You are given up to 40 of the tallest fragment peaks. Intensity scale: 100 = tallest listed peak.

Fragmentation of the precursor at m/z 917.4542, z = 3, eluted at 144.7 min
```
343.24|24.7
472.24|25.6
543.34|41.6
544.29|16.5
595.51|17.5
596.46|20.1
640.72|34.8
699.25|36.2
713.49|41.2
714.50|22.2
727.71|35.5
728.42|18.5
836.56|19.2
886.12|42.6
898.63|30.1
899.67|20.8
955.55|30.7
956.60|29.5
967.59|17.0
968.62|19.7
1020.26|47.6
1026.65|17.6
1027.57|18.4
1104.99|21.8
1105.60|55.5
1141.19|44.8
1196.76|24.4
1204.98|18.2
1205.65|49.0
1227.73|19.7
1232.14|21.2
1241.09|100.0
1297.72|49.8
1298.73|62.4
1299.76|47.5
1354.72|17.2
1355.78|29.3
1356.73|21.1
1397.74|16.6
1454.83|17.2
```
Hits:
#1 [TMT6plex]-SMFLQMGTTAGPSGEAGGGAGLAEAPR, 0.99
Formula: C113[13C]4H189N32[15N]O39S2
Monoisotopic mass: 2749.3366 Da
Explained intensity: 39%
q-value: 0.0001
Source protein: Neurabin-2 (PPP1R9B, Q96SB3)
Protein positions: 59-85
Taxon: Homo sapiens
Matched peaks:
* 343.24 = y3
* 472.24 = y4
* 543.34 = y5
* 544.29 = y5 isotope
* 595.51 = b3
* 699.25 = y16²⁺
* 713.49 = y7
* 714.50 = y7 isotope
* 727.71 = y17²⁺
* 836.56 = b5
* 898.63 = y10 or b16²⁺
* 955.55 = y11
* 967.59 = b6
* 1026.65 = y12
* 1104.99 = b22²⁺
* 1204.98 = b24²⁺
* 1297.72 = b10
* 1354.72 = b11

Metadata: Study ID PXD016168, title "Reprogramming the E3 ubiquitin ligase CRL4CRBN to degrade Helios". Derived from Homo sapiens. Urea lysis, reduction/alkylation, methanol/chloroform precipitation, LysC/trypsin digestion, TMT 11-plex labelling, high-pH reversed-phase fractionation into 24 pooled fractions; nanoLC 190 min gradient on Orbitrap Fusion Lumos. Sample conditions: run type: fraction series; strain: Jurkat; material: cells; health: T-cell acute lymphoblastic leukemia cell line; time: 4 hours; tmt channels: vehicle (DMSO) x3, ALV1 1 µM, ALV2 1 µM; fraction: 11. Proteolysis: trypsin. Peptides were fragmented with CID and the spectra were recorded on Orbitrap Fusion Lumos. Fragments were measured at unit resolution, so match them within 0.5 m/z.